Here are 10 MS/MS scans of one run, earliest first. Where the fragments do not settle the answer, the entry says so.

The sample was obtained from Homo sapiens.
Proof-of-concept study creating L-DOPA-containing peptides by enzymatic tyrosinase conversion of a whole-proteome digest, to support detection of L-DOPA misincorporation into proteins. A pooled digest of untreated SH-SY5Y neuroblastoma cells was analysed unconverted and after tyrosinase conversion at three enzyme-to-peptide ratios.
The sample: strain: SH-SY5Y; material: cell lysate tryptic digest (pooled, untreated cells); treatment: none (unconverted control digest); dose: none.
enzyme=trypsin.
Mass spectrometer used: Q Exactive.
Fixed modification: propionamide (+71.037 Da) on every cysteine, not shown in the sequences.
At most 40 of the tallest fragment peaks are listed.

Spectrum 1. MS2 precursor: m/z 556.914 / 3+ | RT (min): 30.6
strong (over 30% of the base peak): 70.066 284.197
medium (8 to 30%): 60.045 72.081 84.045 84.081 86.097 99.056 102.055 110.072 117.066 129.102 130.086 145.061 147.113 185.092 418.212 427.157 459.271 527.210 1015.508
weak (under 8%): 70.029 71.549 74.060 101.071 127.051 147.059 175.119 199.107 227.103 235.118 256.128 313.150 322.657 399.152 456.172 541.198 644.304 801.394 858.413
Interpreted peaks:
147.113	y1
74.060	y1(2+)
418.212	y3
644.304	y5
322.657	y5(2+)
145.061	b2
129.102	y1-H2O
130.086	y1-NH3
127.051	b2-H2O
117.066	a2
256.128	int GTP
60.045	imm(S)
70.066	imm(P)
84.045	imm(E-H2O)
84.081	imm(K-NH3)
101.071	imm(Q)
102.055	imm(E)
110.072	imm(H)
Assignment: GSSGPDTHQGTPEPCK
Conf.: fairly high
Modified residues: only the fixed ones; Cleavages seen: 4 of 15; Source protein: Kinesin-like protein KIF26A (KIF26A, Q9ULI4); Measured neutral mass: 1667.720 Da

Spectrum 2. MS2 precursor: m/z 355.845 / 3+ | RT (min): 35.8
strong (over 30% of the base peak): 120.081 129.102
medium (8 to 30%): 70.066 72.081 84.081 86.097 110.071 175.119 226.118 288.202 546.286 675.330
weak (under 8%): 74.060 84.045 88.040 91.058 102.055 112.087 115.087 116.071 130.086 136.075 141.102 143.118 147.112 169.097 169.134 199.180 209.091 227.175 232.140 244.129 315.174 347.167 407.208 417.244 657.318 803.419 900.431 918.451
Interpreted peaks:
175.119	y1
288.202	y2
417.244	y3
546.286	y4
675.330	y5
803.419	y6
918.451	y7
657.318	y5-H2O
244.129	int DK
84.045	imm(E-H2O)
84.081	imm(K-NH3)
86.097	imm(L/I)
88.040	imm(D)
102.055	imm(E)
112.087	imm(R-NH3)
120.081	imm(F)
Assignment: FDKEEEIR
Conf.: high
Modified residues: none; Cleavages seen: 7 of 7; Source protein: Stalled ribosome sensor GCN1 (GCN1, Q92616); Measured neutral mass: 1064.513 Da

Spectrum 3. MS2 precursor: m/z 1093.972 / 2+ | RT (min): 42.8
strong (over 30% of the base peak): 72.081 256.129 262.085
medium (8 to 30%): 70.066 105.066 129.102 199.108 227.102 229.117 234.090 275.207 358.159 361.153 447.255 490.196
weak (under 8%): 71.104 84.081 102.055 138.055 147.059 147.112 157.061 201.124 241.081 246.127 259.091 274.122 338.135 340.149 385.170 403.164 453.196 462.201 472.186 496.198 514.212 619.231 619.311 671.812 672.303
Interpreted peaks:
147.112	y1
275.207	y2
447.255	y4
671.812	y13(2+)
262.085	b2
361.153	b3
490.196	b4
129.102	y1-H2O
472.186	b4-H2O
234.090	a2
462.201	a4
199.108	int EP-CO
201.124	int VE-CO
227.102	int EP
229.117	int VE
241.081	int EE-H2O
246.127	int CV-CO
259.091	int EE
274.122	int CV
340.149	int VEE-H2O
358.159	int VEE
403.164	int CVE
453.196	int EPEP
70.066	imm(P)
72.081	imm(V)
84.081	imm(K-NH3)
102.055	imm(E)
Assignment: SCVEEPEPEPEAAEGDGDKK
Conf.: fairly high
Modified residues: only the fixed ones; Cleavages seen: 7 of 19; Source protein: Hepatoma-derived growth factor (HDGF, P51858); Measured neutral mass: 2185.929 Da

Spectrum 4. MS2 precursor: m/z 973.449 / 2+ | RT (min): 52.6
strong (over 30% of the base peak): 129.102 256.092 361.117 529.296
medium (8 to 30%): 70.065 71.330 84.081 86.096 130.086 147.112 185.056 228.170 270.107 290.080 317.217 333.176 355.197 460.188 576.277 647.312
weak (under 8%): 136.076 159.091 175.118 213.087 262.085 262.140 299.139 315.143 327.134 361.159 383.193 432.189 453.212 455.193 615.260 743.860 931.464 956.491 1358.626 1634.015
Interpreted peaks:
147.112	y1
317.217	y3
529.296	y5
1358.626	y12
743.860	y13(2+)
290.080	b2
361.117	b3
460.188	b4
129.102	y1-H2O
130.086	y1-NH3
262.085	a2
432.189	a4
213.087	int PD
228.170	int VK
270.107	int PDG
383.193	int PDGI
70.065	imm(P)
84.081	imm(K-NH3)
86.096	imm(L/I)
Assignment: DCAVKPCQSDEVPDGIK
Conf.: fairly high
Modified residues: only the fixed ones; Cleavages seen: 7 of 16; Source protein: ERO1-like protein alpha (ERO1A, Q96HE7); Measured neutral mass: 1944.883 Da

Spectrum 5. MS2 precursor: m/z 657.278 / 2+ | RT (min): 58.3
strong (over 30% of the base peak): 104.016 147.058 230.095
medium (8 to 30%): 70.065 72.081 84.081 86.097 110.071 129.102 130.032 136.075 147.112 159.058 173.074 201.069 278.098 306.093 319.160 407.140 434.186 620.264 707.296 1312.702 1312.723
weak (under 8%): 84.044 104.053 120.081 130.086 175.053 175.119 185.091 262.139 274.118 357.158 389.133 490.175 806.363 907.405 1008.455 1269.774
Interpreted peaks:
147.112	y1
262.139	y2
319.160	y3
434.186	y4
620.264	y5
707.296	y6
806.363	y7
907.405	y8
1008.455	y9
306.093	b2
407.140	b3
129.102	y1-H2O
130.086	y1-NH3
389.133	b3-H2O
490.175	b4-H2O
147.058	a1
278.098	a2
274.118	int SW
72.081	imm(V)
84.081	imm(K-NH3)
104.053	imm(M)
Assignment: CMTTVSWDGDK
Conf.: high
Modified residues: only the fixed ones; Cleavages seen: 9 of 10; Source protein: Retinol-binding protein 1 (RBP1, P09455); Measured neutral mass: 1312.541 Da

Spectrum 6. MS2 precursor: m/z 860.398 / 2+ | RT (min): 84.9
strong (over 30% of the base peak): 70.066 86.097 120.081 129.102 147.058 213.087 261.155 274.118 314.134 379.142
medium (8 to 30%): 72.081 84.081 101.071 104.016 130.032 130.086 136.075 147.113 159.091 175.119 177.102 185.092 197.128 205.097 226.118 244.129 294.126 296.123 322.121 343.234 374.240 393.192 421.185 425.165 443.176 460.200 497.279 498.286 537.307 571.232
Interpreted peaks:
147.113	y1
343.234	y3
205.097	b2
379.142	b3
129.102	y1-H2O
130.086	y1-NH3
177.102	a2
70.066	imm(P)
72.081	imm(V)
84.081	imm(K-NH3)
86.097	imm(L/I)
120.081	imm(F)
136.075	imm(Y)
Assignment: GFCFITYTDEEPVK
Conf.: fairly high
Modified residues: only the fixed ones; Cleavages seen: 4 of 13; Source protein: Heterogeneous nuclear ribonucleoprotein D-like (HNRNPDL, O14979); Measured neutral mass: 1718.781 Da

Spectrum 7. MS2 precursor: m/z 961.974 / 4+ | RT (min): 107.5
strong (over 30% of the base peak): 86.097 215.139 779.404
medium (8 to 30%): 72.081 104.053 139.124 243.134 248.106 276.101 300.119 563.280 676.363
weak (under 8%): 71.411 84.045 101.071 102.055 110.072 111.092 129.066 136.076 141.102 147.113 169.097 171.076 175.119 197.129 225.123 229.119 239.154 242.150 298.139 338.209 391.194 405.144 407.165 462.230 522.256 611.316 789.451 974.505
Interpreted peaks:
175.119	y1
611.316	y5
779.404	y7
243.134	b2
225.123	b2-H2O
338.209	b3-H2O
102.055	a1
215.139	a2
141.102	int PA-CO
169.097	int PA
229.119	int LD
72.081	imm(V)
84.045	imm(E-H2O)
86.097	imm(L/I)
104.053	imm(M)
110.072	imm(H)
136.076	imm(Y)
Assignment: ELLDSLPMDAYTHGCILHPELTVDSMIPAYATTR
Conf.: low
Measured neutral mass: 3843.867 Da

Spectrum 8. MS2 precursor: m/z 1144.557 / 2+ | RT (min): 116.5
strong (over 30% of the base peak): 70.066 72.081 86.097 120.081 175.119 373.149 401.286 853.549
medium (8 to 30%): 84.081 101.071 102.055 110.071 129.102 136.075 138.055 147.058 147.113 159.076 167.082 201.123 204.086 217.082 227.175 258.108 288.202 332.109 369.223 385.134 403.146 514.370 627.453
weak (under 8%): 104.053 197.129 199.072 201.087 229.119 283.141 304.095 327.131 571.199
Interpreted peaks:
175.119	y1
288.202	y2
401.286	y3
514.370	y4
627.453	y5
853.549	y7
258.108	b3
327.131	b4-H2O
571.199	b6-H2O
159.076	a2
199.072	int SE-H2O
201.087	int EA
201.123	int DL-CO
217.082	int SE
227.175	int LL
229.119	int DL
304.095	int CE
332.109	int SED
403.146	int ASED
70.066	imm(P)
86.097	imm(L/I)
102.055	imm(E)
104.053	imm(M)
Assignment: GEASEDLCEMALDPELLLLR
Conf.: fairly high
Modified residues: only the fixed ones; Cleavages seen: 7 of 19; Source protein: Cell cycle and apoptosis regulator protein 2 (CCAR2, Q8N163); Measured neutral mass: 2287.099 Da

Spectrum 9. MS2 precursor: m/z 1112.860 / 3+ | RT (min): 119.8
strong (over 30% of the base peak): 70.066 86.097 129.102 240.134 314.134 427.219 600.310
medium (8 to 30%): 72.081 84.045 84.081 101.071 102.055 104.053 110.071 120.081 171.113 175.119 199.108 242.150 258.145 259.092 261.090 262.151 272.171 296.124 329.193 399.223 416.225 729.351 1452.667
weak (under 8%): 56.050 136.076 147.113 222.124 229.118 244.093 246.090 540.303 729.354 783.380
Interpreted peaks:
175.119	y1
272.171	y2
329.193	y3
416.225	y4
600.310	y6
729.354	y7
258.145	b2
1452.667	b13
783.380	b14(2+)
240.134	b2-H2O
171.113	int PT-CO
199.108	int PT
229.118	int DL
242.150	int LQ
244.093	int QD
259.092	int EE
261.090	int EM
296.124	int PTD-H2O
314.134	int PTD
427.219	int LPTD
540.303	int PTDLL
70.066	imm(P)
84.045	imm(E-H2O)
84.081	imm(K-NH3)
86.097	imm(L/I)
101.071	imm(Q)
102.055	imm(E)
104.053	imm(M)
Assignment: KEPPSGPLQEMEELPTDLLQDMEEPSSGPR
Conf.: fairly high
Modified residues: none; Cleavages seen: 9 of 29; Source protein: Retrotransposon-like protein 1 (RTL1, A6NKG5); Measured neutral mass: 3335.558 Da

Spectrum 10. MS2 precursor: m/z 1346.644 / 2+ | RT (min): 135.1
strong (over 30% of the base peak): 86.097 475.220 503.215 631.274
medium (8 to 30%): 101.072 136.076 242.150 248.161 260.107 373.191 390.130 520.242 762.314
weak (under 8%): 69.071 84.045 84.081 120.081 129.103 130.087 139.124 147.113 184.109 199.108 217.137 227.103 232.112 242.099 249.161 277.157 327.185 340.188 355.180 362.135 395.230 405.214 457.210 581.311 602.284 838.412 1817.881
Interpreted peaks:
147.113	y1
248.161	y2
395.230	y3
581.311	y4
838.412	y7
1817.881	y15
390.130	b3
503.215	b4
631.274	b5
762.314	b6
129.103	y1-H2O
130.087	y1-NH3
84.045	a1
362.135	a3
475.220	a4
199.108	int PE-CO
227.103	int PE
232.112	int QM-CO
242.150	int IQ
249.161	int YI-CO
260.107	int QM
277.157	int YI
340.188	int IPE
373.191	int IQM
405.214	int YIQ
520.242	int DYIQ
602.284	int PELFD
84.081	imm(K-NH3)
86.097	imm(L/I)
101.072	imm(Q)
120.081	imm(F)
136.076	imm(Y)
Assignment: (-17.03)-QDYIQMIPELFDQLHGAEWFTK
Conf.: fairly high
Modified residues: cyclisation to pyroglutamate on the N-terminus; Cleavages seen: 10 of 21; Source protein: Retrotransposon-like protein 1 (RTL1, A6NKG5); Measured neutral mass: 2691.273 Da